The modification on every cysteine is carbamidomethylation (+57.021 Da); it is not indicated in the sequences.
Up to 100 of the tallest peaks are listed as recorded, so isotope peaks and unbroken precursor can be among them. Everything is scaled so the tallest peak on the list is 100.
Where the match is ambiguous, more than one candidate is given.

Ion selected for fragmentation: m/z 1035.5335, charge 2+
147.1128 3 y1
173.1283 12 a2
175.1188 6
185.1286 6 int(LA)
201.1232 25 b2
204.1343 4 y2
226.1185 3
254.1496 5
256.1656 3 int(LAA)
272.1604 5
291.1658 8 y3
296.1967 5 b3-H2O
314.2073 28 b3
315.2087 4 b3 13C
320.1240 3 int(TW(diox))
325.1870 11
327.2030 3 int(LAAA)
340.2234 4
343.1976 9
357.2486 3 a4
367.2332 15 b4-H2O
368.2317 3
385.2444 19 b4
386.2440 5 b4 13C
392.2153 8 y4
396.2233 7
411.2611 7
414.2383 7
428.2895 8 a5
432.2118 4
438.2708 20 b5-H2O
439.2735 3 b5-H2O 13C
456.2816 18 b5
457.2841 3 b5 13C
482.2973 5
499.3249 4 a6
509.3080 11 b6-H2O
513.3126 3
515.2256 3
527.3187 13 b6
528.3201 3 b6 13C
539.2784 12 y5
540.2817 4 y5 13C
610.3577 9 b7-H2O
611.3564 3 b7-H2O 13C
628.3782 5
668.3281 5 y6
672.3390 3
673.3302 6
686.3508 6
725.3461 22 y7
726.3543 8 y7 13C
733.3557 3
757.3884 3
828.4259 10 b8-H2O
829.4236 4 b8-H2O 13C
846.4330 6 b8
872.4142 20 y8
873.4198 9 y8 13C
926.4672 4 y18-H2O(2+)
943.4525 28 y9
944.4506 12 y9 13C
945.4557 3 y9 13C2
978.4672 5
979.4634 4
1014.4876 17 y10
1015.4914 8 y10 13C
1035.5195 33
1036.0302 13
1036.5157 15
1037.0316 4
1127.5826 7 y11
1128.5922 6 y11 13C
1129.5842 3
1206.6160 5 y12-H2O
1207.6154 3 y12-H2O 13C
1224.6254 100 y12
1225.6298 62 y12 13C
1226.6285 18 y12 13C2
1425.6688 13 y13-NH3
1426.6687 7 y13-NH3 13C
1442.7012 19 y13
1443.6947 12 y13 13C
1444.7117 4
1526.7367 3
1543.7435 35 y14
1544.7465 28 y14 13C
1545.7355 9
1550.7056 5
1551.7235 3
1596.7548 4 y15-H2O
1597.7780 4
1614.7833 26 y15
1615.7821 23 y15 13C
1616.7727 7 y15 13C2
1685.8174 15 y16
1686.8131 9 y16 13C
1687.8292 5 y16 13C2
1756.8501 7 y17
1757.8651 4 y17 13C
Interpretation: SLLAAATW(diox)PLAAFGEFTSGK (prob. 90%)
Mods: dioxidation on W8
Chemical formula: C96H144N22O29
Calculated mass: 2069.0470 Da
Precursor error: +2.7 ppm
Bond coverage: 18 of 19
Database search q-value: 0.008
Neutral mass: 2069.052 Da

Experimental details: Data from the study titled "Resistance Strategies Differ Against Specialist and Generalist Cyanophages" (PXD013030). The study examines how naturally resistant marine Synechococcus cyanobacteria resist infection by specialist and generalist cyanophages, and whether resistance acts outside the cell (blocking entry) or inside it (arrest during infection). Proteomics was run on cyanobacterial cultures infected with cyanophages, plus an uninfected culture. The sample: organism: Synechococcus; treatment: cyanophage infection. Digestion: trypsin. Instrument = Q Exactive; fragmentation = HCD.